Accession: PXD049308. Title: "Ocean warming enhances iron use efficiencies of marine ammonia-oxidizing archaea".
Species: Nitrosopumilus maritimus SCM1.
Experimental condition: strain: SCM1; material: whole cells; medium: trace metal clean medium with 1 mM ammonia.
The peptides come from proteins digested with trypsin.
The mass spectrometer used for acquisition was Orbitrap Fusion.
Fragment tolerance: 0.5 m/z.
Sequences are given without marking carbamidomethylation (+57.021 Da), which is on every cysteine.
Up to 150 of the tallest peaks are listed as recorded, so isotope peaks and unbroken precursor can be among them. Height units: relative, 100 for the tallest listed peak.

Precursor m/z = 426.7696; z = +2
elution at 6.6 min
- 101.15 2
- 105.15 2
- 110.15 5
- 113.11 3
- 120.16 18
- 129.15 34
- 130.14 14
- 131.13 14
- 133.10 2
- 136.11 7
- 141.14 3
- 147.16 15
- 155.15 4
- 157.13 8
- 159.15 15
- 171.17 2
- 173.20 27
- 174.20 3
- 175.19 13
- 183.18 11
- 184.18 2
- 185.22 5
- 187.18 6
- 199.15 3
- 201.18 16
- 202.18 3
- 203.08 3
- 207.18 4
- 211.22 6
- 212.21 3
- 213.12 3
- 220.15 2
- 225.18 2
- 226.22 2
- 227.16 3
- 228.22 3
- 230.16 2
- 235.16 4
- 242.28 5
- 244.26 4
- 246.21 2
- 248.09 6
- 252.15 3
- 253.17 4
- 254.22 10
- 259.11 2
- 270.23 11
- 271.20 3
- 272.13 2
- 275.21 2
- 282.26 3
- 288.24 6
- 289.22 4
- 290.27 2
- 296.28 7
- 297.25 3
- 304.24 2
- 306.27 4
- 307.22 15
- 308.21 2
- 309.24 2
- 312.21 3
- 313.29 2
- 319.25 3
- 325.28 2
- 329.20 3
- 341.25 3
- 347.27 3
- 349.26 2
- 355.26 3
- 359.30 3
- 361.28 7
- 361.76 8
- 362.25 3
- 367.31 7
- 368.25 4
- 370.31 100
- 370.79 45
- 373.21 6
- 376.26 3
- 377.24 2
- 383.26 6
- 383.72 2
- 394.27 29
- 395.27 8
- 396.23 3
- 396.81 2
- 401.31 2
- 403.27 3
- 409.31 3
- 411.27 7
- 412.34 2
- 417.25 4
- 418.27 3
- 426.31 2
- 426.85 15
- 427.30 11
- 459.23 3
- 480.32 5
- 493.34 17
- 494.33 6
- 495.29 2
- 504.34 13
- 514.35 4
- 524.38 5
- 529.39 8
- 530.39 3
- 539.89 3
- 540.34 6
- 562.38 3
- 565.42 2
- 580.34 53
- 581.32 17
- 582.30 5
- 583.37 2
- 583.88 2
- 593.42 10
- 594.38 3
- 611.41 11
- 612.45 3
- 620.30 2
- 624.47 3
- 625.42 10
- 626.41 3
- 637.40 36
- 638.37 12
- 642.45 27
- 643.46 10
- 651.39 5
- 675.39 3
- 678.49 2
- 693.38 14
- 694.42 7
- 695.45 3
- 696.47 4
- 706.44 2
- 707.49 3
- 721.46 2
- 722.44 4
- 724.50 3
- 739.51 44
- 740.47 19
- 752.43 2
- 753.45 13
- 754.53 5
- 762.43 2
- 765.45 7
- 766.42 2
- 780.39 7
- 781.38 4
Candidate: LPLRPEK
Probability: 0.99
Chemical formula: C39H69N11O10
Theoretical neutral mass: 851.5229 Da
Error: +2.1 ppm
Share of listed intensity explained: 28%
Bonds covered: 5 of 6
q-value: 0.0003
Source protein: Fumarate lyase (Nmar_1260, A9A1H7)
Residues: 254-260
Organism: Nitrosopumilus maritimus
Neutral mass: 851.525 Da
Order taken from the database: P5-E6
Labelled peaks: y1 at 147.16, y3 at 373.21, y4 at 529.39, y5 at 642.45, y6 at 739.51, y6++ at 370.31, b2 at 211.22, b4 at 480.32, b6 at 706.44, y1-H2O at 129.15, y5-NH3 at 625.42, b3-H2O at 306.27, a2 at 183.18, a3 at 296.28, y4 isotope at 530.39, y5-NH3 isotope at 626.41, y5 isotope at 643.46, y6 isotope at 740.47